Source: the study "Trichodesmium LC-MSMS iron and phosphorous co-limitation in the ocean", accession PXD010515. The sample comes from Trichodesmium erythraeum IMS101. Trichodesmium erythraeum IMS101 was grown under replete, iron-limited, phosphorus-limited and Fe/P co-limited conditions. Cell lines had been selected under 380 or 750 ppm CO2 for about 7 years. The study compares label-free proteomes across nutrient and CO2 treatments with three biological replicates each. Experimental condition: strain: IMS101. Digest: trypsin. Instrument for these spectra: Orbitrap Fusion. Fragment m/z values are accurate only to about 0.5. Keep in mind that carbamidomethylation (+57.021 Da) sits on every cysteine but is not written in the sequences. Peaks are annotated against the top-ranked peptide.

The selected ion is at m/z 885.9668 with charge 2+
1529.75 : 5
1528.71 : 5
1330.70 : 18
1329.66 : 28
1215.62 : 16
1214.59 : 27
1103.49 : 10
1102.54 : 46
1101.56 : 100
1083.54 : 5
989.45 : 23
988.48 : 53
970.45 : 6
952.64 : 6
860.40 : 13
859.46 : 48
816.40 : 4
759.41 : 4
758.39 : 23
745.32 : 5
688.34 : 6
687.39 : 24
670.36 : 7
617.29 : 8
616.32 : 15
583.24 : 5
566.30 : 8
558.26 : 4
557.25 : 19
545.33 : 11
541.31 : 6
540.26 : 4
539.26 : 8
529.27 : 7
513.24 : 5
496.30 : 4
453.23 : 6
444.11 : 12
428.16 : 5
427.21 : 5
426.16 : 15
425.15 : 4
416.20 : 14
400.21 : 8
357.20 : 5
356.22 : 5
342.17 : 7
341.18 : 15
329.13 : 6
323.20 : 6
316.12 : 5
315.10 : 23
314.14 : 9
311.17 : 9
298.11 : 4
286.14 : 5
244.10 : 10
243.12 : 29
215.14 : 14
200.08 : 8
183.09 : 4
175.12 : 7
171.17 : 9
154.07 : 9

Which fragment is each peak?
* 175.12 = y_1
* 416.20 = y_3
* 545.33 = y_4
* 616.32 = y_5
* 687.39 = y_6
* 758.39 = y_7
* 859.46 = y_8
* 988.48 = y_9
* 1101.56 = y_10
* 1214.59 = y_11
* 1329.66 = y_12
* 1528.71 = y_14
* 243.12 = b_2
* 314.14 = b_3
* 557.25 = b_5
* 970.45 = y_9-18
* 1083.54 = y_10-18
* 425.15 = b_4-17
* 539.26 = b_5-18
* 215.14 = a_2
* 529.27 = a_5
* 558.26 = b_5 iso1
* 617.29 = y_5 iso1
* 688.34 = y_6 iso1
* 759.41 = y_7 iso1
* 860.40 = y_8 iso1
* 989.45 = y_9 iso1
* 1102.54 = y_10 iso1
* 1215.62 = y_11 iso1
* 1330.70 = y_12 iso1
* 1529.75 = y_14 iso1

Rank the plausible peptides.
1. IEAQDILETAAAELQR (confident, 99%)

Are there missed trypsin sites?
None.

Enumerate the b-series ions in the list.
b2, b3 and b5.

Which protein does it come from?
Transcription antitermination protein NusB (nusB, Q118A6), residues 45 to 60.

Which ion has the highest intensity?
The peak at m/z 1101.56 is assigned to y_10, which represents the last 10 residues (LETAAAELQR), charge 1+.